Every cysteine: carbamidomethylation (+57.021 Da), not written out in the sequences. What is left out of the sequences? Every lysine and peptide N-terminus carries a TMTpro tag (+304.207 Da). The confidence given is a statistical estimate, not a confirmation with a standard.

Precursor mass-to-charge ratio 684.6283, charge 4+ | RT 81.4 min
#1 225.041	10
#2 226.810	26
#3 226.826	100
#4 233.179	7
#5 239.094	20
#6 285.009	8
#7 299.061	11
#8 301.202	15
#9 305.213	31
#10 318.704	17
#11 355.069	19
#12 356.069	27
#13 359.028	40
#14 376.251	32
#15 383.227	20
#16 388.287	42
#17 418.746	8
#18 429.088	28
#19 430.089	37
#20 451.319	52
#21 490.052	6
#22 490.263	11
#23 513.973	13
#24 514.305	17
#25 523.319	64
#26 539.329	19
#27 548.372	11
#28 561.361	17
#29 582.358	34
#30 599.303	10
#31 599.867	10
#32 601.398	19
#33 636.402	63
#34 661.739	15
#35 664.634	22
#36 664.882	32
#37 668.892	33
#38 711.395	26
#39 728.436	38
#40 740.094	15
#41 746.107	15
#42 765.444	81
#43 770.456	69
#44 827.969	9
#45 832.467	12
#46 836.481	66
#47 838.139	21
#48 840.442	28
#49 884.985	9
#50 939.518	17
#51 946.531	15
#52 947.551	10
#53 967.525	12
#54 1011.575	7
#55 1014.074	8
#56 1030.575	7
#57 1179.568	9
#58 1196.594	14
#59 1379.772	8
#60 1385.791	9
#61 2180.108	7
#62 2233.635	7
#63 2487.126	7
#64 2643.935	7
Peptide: AFLEAMNDPAKVEEMK (prob. 0.99)
Modifications: only the fixed ones; Monoisotopic mass: 2734.4855 Da; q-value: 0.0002; Protein: Penicillin-binding protein 1A (mrcA, Q6MRC8)
Marked peaks: y1 at 451.319; y2 at 582.358; y3 at 711.395; y4 at 840.442; y5 at 939.518; y8++ at 770.456; y8+++ at 513.973; y9++ at 827.969; y10++ at 884.985; b1 at 376.251; b2 at 523.319; b3 at 636.402; b4 at 765.444; b5 at 836.481; b6 at 967.525; b8 at 1196.594; b8-NH3 at 1179.568; int(PAK) at 601.398; tag ion at 305.213; y8+++ isotope at 514.305

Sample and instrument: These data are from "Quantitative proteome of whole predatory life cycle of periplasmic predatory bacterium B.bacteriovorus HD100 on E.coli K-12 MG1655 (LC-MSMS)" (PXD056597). Sample organism: Bdellovibrio bacteriovorus HD100. Sample conditions: strain: HD100 and K-12 MG1655; material: cell pellet; genotype: wild type; medium: Ca/HEPES buffer. Proteins were proteolysed with trypsin. Acquisition instrument: Orbitrap Fusion Lumos.